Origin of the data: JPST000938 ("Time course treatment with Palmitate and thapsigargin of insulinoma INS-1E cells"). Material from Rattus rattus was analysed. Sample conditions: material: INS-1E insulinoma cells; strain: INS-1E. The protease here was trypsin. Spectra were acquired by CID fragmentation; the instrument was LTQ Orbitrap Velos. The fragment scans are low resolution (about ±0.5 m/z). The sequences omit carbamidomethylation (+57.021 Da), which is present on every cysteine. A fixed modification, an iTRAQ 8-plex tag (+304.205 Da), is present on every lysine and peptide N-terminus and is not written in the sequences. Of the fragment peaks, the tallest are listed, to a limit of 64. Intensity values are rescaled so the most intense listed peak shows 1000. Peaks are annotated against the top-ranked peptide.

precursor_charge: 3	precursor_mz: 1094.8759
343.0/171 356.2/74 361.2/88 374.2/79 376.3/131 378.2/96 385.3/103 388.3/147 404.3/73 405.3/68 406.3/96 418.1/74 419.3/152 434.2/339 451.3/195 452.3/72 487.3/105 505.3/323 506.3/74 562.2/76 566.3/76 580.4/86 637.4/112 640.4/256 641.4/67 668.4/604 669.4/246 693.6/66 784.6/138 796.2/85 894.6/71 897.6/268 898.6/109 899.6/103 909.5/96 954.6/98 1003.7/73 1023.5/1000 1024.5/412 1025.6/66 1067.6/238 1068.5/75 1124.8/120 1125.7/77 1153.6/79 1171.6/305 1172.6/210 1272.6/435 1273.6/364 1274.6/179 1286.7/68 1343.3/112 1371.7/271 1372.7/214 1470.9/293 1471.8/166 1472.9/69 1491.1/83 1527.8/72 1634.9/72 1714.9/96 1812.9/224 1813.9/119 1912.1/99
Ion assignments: b1 = 419.3; y1-17 = 434.2; y1 = 451.3; y1 M+1 = 452.3; b2 = 566.3; y2 = 580.4; b3 = 637.4; y3 = 693.6; b4 = 784.6; b5 = 897.6; b5 M+1 = 898.6; y5 = 909.5; b6 = 954.6; b7 = 1067.6; b7 M+1 = 1068.5; b8 = 1124.8; b8 M+1 = 1125.7; y7-18 = 1153.6; y7 = 1171.6; y7 M+1 = 1172.6; y8 = 1272.6; y8 M+1 = 1273.6; b22-18^2+ = 1286.7; b23-18^2+ = 1343.3; y9 = 1371.7; y9 M+1 = 1372.7; y10 or b11 = 1470.9; b12 = 1527.8; y14 or b15 = 1812.9; b16 = 1912.1
Best match: NFAM[+15.9949]IGLGCGEGGEVVVTDM[+15.9949]DTIEK, 99%
Formula: C125[13C]14H228N34[15N]2O48S3; Precursor error: -0.6 ppm; Intensity explained: 48%; Backbone bonds with an ion: 16 of 24; Measured neutral mass: 3281.606 Da; Residues whose order the peaks leave open: C9-G12, G13-V16, D19-M20, D21-T22